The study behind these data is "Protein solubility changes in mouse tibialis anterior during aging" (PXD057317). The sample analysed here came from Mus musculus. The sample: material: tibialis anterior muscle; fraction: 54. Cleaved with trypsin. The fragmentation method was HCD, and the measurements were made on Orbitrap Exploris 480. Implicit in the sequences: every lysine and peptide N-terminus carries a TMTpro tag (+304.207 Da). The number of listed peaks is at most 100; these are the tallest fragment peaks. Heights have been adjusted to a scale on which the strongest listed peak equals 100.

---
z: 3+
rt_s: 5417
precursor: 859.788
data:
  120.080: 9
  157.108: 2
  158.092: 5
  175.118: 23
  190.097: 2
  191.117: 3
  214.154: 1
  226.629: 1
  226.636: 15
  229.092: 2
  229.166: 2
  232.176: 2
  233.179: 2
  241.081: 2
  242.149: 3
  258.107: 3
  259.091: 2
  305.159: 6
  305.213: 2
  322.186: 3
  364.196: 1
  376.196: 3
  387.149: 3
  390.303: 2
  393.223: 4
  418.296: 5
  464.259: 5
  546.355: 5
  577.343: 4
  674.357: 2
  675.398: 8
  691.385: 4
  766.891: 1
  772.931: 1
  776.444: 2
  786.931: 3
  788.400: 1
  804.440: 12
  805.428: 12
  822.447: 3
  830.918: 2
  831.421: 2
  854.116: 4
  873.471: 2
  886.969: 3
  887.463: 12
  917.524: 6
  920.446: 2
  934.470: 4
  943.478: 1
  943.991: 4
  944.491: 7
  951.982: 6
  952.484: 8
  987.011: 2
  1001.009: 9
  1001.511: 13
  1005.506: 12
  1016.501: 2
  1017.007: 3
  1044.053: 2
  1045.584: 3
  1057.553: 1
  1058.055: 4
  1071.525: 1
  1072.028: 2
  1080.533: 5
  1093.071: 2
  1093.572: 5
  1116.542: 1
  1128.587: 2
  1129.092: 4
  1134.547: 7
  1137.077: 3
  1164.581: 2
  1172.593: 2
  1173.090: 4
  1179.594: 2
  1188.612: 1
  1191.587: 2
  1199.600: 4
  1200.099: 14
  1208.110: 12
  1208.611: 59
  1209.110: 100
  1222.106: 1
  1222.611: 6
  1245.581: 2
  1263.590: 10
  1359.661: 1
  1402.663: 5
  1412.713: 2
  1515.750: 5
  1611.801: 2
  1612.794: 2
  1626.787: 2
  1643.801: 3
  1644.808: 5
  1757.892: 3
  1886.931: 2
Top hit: LQEEIQLREEAENNLAAFR
Probability: 99%
Other candidates: -
Modifications: only the fixed ones
Formula: C105[13C]7H182N30[15N]2O37
Theoretical neutral mass: 2576.3519 Da
Matched intensity: 53%
Cleavages seen: 17 of 18
Organism: Mus musculus
Precursor neutral mass: 2576.342 Da
Peak assignments: y1 (175.118), y2 (322.186), y3 (393.223), y4 (464.259), y5 (577.343), y6 (691.385), y7 (805.428), y8 (934.470), y9 (1005.506), y10 (1134.547), y11 (1263.590), y13^2 (766.891), y14^2 (830.918), y15^2 (887.463), y16^2 (951.982), y17^2 (1016.501), y18^2 (1080.533), b1 (418.296), b2 (546.355), b3 (675.398), b4 (804.440), b5 (917.524), b6 (1045.584), b10^2 (786.931), b11^2 (822.447), b12^2 (886.969), b13^2 (943.991), b14^2 (1001.009), b15^2 (1057.553), b16^2 (1093.071), b17^2 (1128.587), y1-18 (157.108), y1-17 (158.092), y2-17 (305.159), y3-17 (376.196), y6-17 (674.357), y7-17 (788.400), y10-18 (1116.542), y11-18 (1245.581), y12-17 (1402.663), y13-17 (1515.750), y14-17 (1643.801), y16-17^2 (943.478), y18-18^2 (1071.525), y18-17^2 (1072.028), a1 (390.303), a4 (776.444), precursor-17^3 (854.116), internal-IQ-28 (214.154), internal-NN (229.092), internal-EE-18 (241.081), internal-IQ (242.149), internal-QE (258.107), internal-EE (259.091), internal-QEE (387.149), immonium F (120.080), whole tag (305.213), y14^2+i (831.421), b13^2+i (944.491), y16^2+i (952.484), b14^2+i (1001.511), y17^2+i (1017.007), b16^2+i (1093.572), b17^2+i (1129.092), y14-17+i (1644.808)